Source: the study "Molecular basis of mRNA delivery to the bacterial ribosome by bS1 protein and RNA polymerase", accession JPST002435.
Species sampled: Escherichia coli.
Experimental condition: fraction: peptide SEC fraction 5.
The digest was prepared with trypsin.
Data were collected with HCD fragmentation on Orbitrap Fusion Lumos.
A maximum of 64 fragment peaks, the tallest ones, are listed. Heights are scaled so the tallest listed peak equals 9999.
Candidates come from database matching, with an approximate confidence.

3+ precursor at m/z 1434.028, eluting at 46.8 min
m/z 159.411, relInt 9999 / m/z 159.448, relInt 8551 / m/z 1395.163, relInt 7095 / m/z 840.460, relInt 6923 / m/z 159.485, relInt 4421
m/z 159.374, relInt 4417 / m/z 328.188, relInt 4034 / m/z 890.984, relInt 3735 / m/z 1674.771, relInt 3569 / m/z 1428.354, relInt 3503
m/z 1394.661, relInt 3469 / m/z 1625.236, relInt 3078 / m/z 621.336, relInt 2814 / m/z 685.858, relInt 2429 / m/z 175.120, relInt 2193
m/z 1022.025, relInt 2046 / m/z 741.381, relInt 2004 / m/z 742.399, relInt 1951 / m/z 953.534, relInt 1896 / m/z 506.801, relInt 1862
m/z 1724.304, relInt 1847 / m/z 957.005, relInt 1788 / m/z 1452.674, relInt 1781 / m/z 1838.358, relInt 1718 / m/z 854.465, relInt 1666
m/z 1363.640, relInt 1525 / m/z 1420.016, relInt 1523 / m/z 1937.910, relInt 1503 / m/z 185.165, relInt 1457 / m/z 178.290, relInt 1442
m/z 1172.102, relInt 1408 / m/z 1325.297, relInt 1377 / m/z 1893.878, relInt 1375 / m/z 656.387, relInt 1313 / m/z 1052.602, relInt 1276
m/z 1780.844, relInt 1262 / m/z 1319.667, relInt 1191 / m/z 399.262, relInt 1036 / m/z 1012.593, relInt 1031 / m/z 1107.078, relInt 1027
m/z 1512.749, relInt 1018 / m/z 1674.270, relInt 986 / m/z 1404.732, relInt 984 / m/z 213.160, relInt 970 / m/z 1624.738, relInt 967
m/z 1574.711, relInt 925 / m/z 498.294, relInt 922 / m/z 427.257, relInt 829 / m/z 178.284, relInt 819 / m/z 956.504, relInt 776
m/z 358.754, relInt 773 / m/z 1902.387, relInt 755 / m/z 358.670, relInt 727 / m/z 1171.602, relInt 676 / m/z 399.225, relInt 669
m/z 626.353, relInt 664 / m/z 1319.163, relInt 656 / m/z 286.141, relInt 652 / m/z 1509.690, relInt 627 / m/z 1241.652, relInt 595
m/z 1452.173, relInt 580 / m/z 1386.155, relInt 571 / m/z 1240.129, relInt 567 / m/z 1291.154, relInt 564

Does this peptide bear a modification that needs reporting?
Yes, the following: trioxidation on C15.

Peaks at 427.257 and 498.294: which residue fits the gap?
The gap comes to 71.037. The residue that fits is alanine (A), residue mass 71.037.

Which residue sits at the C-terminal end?
Arginine (R).

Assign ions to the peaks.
[(175.12, "y1"), (656.39, "y5"), (1012.59, "y8"), (506.80, "y8++"), (621.34, "y11++"), (685.86, "y12++"), (742.40, "y13++"), (840.46, "y15++"), (890.98, "y16++"), (956.50, "y17++"), (1022.03, "y18++"), (1107.08, "y20++"), (1171.60, "y21++"), (1240.13, "y22++"), (1319.16, "y24++"), (1394.66, "y25++"), (1452.17, "y26++"), (1509.69, "y27++"), (1624.74, "y29++"), (1674.27, "y30++"), (213.16, "b2"), (328.19, "b3"), (427.26, "b4"), (498.29, "b5"), (626.35, "b6"), (741.38, "b7"), (854.47, "b8"), (953.53, "b9"), (1052.60, "b10"), (1512.75, "b14"), (1386.16, "y25-NH3++"), (185.17, "a2"), (399.26, "a4"), (1428.35, "parent-NH3+++"), (286.14, "int DVA"), (399.23, "int VIEG"), (1172.10, "y21++ M+1"), (1319.67, "y24++ M+1"), (1395.16, "y25++ M+1"), (1452.67, "y26++ M+1"), (1625.24, "y29++ M+1"), (1674.77, "y30++ M+1")]

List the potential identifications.
LVDVAQDLVVTEDDC(+47.98)GTHEGIMMTPVIEGGDVKEPLRDR [high]

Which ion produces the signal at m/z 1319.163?
At m/z 1319.163 the ion is y24++, which denotes the last 24 residues (GTHEGIMMTPVIEGGDVKEPLRDR), charge 2+.

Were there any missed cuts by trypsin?
No cut occurred after K33 and R37, so the count is 2.

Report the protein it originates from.
DNA-directed RNA polymerase subunit beta' (rpoC, P0A8T8), residues 800 to 838.